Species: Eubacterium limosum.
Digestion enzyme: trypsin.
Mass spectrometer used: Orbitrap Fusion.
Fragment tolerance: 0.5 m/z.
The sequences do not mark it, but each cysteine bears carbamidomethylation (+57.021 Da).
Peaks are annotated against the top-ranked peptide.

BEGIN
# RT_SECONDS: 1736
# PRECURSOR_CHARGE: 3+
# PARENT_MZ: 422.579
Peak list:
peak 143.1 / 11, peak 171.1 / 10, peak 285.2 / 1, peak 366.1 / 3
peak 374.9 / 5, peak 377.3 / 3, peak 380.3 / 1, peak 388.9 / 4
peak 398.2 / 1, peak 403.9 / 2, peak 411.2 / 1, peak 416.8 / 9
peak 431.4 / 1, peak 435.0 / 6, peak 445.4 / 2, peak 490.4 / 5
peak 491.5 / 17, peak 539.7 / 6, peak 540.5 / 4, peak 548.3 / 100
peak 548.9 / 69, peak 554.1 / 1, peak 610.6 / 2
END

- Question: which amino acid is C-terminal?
  Lysine (K)

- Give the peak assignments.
  y3 +TEK = 377.3, y4 +L = 490.4, y7²⁺ +HQI = 435.0, y8²⁺ +L = 491.5, y9²⁺ +N = 548.3, b2 +GL = 171.1, b3 +N = 285.2, b7²⁺ = 388.9, b8²⁺ +L = 445.4, a2 = 143.1, prec-H2O³⁺ = 416.8

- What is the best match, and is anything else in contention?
  GLNLHQILTEK (prob. 99%)

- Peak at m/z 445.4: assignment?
  The ion b8²⁺ gives the peak at m/z 445.4; it corresponds to the first 8 residues (GLNLHQIL), charge 2+.

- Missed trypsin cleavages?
  None were missed.

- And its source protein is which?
  Ribulokinase (araB, A0AAC9QUT7), residues 357 to 367.